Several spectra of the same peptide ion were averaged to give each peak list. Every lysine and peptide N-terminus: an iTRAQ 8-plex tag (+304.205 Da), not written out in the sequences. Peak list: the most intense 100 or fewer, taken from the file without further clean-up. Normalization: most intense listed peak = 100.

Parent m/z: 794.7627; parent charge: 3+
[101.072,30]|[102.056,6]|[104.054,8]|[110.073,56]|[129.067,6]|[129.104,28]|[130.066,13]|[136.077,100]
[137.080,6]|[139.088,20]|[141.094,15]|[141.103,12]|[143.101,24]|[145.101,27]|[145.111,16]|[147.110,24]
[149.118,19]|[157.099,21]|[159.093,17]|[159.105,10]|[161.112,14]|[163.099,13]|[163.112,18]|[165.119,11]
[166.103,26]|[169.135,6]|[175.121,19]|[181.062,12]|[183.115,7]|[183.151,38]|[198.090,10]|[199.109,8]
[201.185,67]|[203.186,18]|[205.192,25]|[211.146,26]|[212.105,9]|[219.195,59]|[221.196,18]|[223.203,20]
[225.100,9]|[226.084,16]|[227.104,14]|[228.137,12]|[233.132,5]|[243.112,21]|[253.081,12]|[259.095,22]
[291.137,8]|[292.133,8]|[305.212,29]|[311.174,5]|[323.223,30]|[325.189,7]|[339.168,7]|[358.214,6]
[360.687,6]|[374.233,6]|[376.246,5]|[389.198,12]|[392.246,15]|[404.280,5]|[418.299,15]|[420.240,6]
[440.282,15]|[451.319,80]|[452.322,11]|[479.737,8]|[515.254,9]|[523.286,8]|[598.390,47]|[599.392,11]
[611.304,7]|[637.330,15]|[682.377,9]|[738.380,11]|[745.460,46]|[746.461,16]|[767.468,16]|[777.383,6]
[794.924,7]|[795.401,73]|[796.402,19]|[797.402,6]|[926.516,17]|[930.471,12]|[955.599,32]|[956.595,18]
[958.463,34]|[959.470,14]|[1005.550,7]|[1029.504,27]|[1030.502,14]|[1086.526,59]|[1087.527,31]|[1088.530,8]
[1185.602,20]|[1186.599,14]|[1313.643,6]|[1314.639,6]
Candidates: {"SMNTGYAGVQNPLFFK": "high, 99%"}
Modifications: only the fixed ones | Elemental formula: C95[13C]14H168N26[15N]2O29S | Calculated monoisotopic mass: 2381.2663 Da | Bonds covered: 13 of 15 | Species: Escherichia coli | Residues the ladder does not order: G5-Y6, P12-L13
Labelled peaks: 451.319 [y1], 598.390 [y2], 745.460 [y3], 955.599 [y5], 392.246 [b1], 523.286 [b2], 637.330 [b3], 738.380 [b4], 958.463 [b6], 1029.504 [b7], 1086.526 [b8], 1185.602 [b9], 1313.643 [b10], 777.383 [b5-H2O], 930.471 [a6], 228.137 [int(AGV)], 292.133 [int(GYA)], 325.189 [int(NPL)], 358.214 [int(PLF)], 101.072 [Imm-Q], 104.054 [Imm-M], 136.077 [Imm-Y], 305.212 [cleaved tag], 137.080 [Imm-Y M+1], 452.322 [y1 M+1], 599.392 [y2 M+1], 746.461 [y3 M+1], 956.595 [y5 M+1], 959.470 [b6 M+1], 1030.502 [b7 M+1], 1087.527 [b8 M+1], 1088.530 [b8 M+2], 1186.599 [b9 M+1], 1314.639 [b10 M+1]

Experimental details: The sample comes from Escherichia coli. MS/MS fragmentation: HCD.